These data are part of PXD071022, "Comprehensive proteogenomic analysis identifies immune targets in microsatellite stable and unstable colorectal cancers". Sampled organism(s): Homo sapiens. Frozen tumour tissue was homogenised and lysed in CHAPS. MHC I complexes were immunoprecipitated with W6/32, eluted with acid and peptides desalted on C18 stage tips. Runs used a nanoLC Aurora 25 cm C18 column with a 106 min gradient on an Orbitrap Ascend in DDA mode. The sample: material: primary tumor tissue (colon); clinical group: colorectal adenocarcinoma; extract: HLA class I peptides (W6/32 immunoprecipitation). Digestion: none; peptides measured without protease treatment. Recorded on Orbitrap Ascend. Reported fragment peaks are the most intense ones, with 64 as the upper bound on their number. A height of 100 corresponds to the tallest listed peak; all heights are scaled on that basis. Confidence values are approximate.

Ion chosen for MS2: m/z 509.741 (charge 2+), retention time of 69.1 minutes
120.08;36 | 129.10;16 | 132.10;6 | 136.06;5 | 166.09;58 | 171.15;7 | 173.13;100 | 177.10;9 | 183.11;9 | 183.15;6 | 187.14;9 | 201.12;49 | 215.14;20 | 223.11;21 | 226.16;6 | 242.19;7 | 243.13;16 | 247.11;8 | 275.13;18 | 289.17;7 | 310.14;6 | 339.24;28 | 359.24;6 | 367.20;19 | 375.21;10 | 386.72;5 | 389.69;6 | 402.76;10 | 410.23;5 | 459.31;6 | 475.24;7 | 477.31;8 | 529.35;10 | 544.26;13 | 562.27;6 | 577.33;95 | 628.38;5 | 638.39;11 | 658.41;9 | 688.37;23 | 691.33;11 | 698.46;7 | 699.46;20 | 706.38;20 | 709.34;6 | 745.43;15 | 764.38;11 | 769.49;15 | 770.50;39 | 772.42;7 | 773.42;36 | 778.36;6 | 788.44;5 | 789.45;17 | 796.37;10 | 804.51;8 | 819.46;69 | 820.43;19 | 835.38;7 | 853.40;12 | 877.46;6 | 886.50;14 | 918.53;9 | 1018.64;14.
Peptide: HHSLSFSGF (prob. 0.99)
Mods: none | Molecular formula: C47H63N13O13 | Theoretical neutral mass: 1017.4668 Da | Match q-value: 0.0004 | Neutral mass: 1017.467 Da | Order taken from the database: S3-L4
Peaks accounted for: {"120.08": "imm F", "166.09": "y1", "223.11": "y2", "275.13": "b2", "310.14": "y3", "389.69": "b7-H2O++", "475.24": "b4", "544.26": "b5-H2O", "562.27": "b5", "691.33": "b6-H2O", "709.34": "b6", "778.36": "b7-H2O", "796.37": "b7", "835.38": "b8-H2O", "853.40": "b8"}
Likely interfering peptide: TVIEPLKGY (2+, m/z 510.29): b2 201.12, y3 367.20, y5 577.33, y6 706.38, y7 819.46, y8 918.53